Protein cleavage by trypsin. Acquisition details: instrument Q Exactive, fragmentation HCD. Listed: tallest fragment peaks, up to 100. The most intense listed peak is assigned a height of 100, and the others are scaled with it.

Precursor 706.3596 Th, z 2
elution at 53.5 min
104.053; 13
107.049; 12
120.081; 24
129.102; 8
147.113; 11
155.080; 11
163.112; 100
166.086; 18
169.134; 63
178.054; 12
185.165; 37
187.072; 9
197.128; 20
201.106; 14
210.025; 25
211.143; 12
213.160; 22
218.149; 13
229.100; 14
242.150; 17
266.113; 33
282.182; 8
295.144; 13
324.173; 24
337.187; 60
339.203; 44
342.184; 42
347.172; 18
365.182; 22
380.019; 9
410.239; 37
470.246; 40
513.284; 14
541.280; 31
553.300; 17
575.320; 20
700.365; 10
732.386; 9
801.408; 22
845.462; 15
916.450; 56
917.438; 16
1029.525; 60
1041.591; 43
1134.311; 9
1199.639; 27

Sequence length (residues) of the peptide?
13 residues in total.

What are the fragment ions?
120.081: imm(F)
129.102: y1-H2O
147.113: y1
187.072: b2
218.149: y2
266.113: b3-H2O
365.182: b4-H2O
553.300: y5
700.365: y6
801.408: y7
916.450: y8
1029.525: y9

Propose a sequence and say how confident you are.
1) EGPVLDTFTSFAK, probability 99%

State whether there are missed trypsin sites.
None present.

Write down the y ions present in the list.
y1, y2, y5, y6, y7, y8 and y9.